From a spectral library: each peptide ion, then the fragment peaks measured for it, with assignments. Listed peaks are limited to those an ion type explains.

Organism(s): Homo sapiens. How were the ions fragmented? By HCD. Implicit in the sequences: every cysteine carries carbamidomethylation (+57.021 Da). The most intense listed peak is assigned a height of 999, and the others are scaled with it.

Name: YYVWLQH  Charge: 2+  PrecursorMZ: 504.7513
110.07 ... 92 "immonium H"
136.08 ... 999 "immonium Y"
156.08 ... 276 "y1"
159.09 ... 65 "immonium W"
242.15 ... 23 "internal LQ"
258.16 ... 46 "internal VW-28"
266.13 ... 100 "y2-18"
267.11 ... 202 "y2-17"
272.18 ... 43 "internal WL-28"
284.14 ... 100 "y2"
286.16 ... 177 "internal VW"
299.14 ... 711 "a2"
300.17 ... 35 "internal WL"
327.13 ... 208 "b2"
380.19 ... 15 "y3-17"
397.22 ... 133 "y3"
399.24 ... 50 "internal VWL"
426.20 ... 17 "b3"
428.23 ... 56 "internal WLQ"
449.22 ... 34 "internal YVW"
527.30 ... 18 "internal VWLQ"
562.30 ... 18 "internal YVWL"
566.27 ... 29 "y4-17"
583.30 ... 193 "y4"
665.35 ... 17 "y5-17"
682.37 ... 214 "y5"
845.43 ... 40 "y6"
Conf.: 0.99

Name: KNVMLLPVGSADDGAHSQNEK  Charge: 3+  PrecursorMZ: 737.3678
110.07 ... 68 "immonium H"
129.10 ... 361 "y1-18"
130.09 ... 52 "y1-17"
147.11 ... 73 "y1"
169.13 ... 207 "internal PV-28"
186.12 ... 59 "internal NV-28"
197.13 ... 108 "internal PV"
214.12 ... 93 "internal NV"
217.14 ... 56 "internal ML-28"
226.12 ... 89 "b2-17"
231.12 ... 67 "internal VM"
243.15 ... 108 "b2"
245.13 ... 74 "internal ML"
254.15 ... 92 "internal PVG"
324.20 ... 77 "b3-18"
325.19 ... 77 "b3-17"
342.21 ... 165 "b3"
344.20 ... 115 "internal VML"
345.16 ... 153 "internal NVM"
371.68 ... 117 "y6^2"
390.20 ... 81 "y3"
435.71 ... 152 "y8^2"
458.24 ... 128 "internal NVML"
473.26 ... 89 "b4"
493.22 ... 123 "y9^2"
518.26 ... 52 "y4"
527.25 ... 88 "internal PVGSAD"
586.34 ... 234 "b5"
605.29 ... 284 "y5"
629.77 ... 60 "y12^2"
649.27 ... 52 "y13-18^2"
658.28 ... 200 "y13^2"
671.43 ... 90 "a6"
682.40 ... 76 "b6-17"
699.42 ... 741 "b6"
731.70 ... 152 "precursor-17^3"
742.35 ... 235 "y6"
747.33 ... 142 "y15-18^2"
747.83 ... 236 "y15-17^2"
756.34 ... 969 "y15^2"
756.84 ... 999 "y15^2 isotope"
812.88 ... 213 "y16^2"
813.38 ... 340 "y7"
870.41 ... 248 "y8"
895.55 ... 65 "b8"
934.95 ... 53 "y18^2"
952.56 ... 49 "b9"
985.44 ... 168 "y9"
1100.46 ... 191 "y10"
1171.49 ... 94 "y11"
1258.53 ... 54 "y12"
1259.53 ... 69 "y12 isotope"
1298.54 ... 54 "y13-17"
1315.55 ... 269 "y13"
1511.67 ... 313 "y15"
Conf.: 0.99

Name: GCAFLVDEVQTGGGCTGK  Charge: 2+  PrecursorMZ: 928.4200
120.08 ... 146 "immonium F"
129.10 ... 238 "y1-18"
147.11 ... 301 "y1"
201.12 ... 259 "internal EV-28"
204.13 ... 197 "y2"
218.06 ... 426 "b2"
229.12 ... 269 "internal EV"
233.16 ... 162 "internal FL-28"
245.08 ... 121 "internal DE"
261.16 ... 222 "internal FL"
287.17 ... 120 "y3-18"
289.10 ... 999 "b3"
305.18 ... 279 "y3"
332.20 ... 277 "internal AFL"
344.15 ... 163 "internal VDE"
379.14 ... 194 "internal CAF"
408.17 ... 268 "a4"
436.16 ... 302 "b4"
465.21 ... 229 "y4"
522.23 ... 301 "y5"
579.26 ... 315 "y6"
636.28 ... 801 "y7"
737.32 ... 821 "y8"
847.37 ... 191 "y9-18"
848.36 ... 478 "y9-17"
865.38 ... 417 "y9"
964.45 ... 315 "y10"
1093.49 ... 334 "y11"
1208.52 ... 813 "y12"
1307.59 ... 827 "y13"
1420.67 ... 304 "y14"
Conf.: 0.99